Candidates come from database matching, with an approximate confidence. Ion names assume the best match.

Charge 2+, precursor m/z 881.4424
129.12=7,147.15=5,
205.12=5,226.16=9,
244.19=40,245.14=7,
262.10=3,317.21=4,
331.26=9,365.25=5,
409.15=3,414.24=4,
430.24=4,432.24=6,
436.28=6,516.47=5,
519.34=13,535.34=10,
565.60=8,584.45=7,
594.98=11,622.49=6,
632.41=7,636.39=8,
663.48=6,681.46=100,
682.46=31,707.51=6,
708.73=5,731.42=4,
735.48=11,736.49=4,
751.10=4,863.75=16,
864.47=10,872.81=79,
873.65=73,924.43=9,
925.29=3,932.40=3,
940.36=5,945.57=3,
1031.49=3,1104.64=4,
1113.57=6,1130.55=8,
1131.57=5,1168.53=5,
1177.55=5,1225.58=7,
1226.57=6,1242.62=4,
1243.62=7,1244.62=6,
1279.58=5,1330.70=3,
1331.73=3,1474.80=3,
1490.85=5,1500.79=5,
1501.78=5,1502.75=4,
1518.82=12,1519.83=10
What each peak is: 129.12 [y1-H2O], 147.15 [y1], 226.16 [y2-H2O], 244.19 [y2], 331.26 [y3], 414.24 [y4-H2O], 432.24 [y4], 519.34 [y5], 594.98 [y11^2], 632.41 [y6], 731.42 [y7], 872.81 [prec-H2O^2], 932.40 [b8], 945.57 [y9], 1031.49 [b9], 1113.57 [b10-NH3], 1130.55 [b10], 1131.57 [b10 13C], 1225.58 [b11-H2O], 1243.62 [b11], 1244.62 [b11 13C], 1330.70 [b12], 1331.73 [b12 13C], 1490.85 [a14], 1500.79 [b14-H2O], 1501.78 [b14-NH3], 1502.75 [b14-NH3 13C], 1518.82 [b14], 1519.83 [b14 13C]
Candidate: QGSWDSRDVVLSTSPK (99%)
Modified residues: none
Formula: C75H120N22O27
Mass error: +0.5 ppm
Bond coverage: 10 of 15
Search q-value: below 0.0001
Protein's organism: Homo sapiens
Precursor neutral mass: 1760.870 Da

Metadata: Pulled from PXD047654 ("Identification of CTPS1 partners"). The sample was sourced from Homo sapiens. Experimental condition: strain: HEK293T; material: cells; extract: GFP-Trap immunoprecipitate, on-bead tryptic digest. Protein cleavage by trypsin. Spectra were recorded on Orbitrap Fusion using HCD fragmentation. The fragment scans are low resolution (about ±0.5 m/z).